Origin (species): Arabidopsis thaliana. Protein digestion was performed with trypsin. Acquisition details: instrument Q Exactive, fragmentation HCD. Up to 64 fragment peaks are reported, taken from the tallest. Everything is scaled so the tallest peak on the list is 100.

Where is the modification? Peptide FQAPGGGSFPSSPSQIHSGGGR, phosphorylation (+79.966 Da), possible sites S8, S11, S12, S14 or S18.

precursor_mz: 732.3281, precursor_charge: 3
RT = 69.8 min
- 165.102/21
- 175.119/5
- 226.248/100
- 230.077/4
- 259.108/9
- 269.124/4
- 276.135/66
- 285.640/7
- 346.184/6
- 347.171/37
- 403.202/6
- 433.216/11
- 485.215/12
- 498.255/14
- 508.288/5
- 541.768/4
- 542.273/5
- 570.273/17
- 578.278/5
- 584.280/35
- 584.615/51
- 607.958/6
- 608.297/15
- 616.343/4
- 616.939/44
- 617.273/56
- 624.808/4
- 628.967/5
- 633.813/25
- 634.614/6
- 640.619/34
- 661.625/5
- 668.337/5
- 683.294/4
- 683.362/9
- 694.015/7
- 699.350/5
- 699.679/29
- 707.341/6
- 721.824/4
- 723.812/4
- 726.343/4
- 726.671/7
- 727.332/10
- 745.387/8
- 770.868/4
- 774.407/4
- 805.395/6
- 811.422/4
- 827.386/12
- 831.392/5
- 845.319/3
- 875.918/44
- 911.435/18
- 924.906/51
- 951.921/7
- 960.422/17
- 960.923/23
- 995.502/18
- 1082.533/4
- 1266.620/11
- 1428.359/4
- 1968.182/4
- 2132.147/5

A modification at S8 accounts for y13++ at 633.813, y14++ at 707.341 and y13+ at 1266.620, whereas one at S11 does not. Take y13++ at 633.813, y14++ at 707.341 and y13+ at 1266.620: this evidence fits S8 and not S12. S8 accounts for y10++ at 498.255, y13++ at 633.813 and y10+ at 995.502, which S14 cannot do. The location is S8: FQAPGGGS(+79.97)FPSSPSQIHSGGGR.

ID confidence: high, 99%
What each peak is:
175.12	y1+
259.11	b2-NH3+
269.12	int(PGGG)
276.14	b2+
285.64	y6++
346.18	y4+
347.17	b3+
433.22	y5+
498.26	y10++
541.77	y11++
542.27	y11++ iso1
570.27	y6+
616.94	y19+++
617.27	y19+++ iso1
624.81	y13-H2O++
633.81	y13++
640.62	y20+++
683.36	y7+
707.34	y14++
811.42	y8+
827.39	y18-H3PO4++
875.92	y19-H3PO4++
911.44	y20-H3PO4++
924.91	y19++
960.42	y20++
960.92	y20++ iso1
995.50	y10+
1082.53	y11+
1266.62	y13+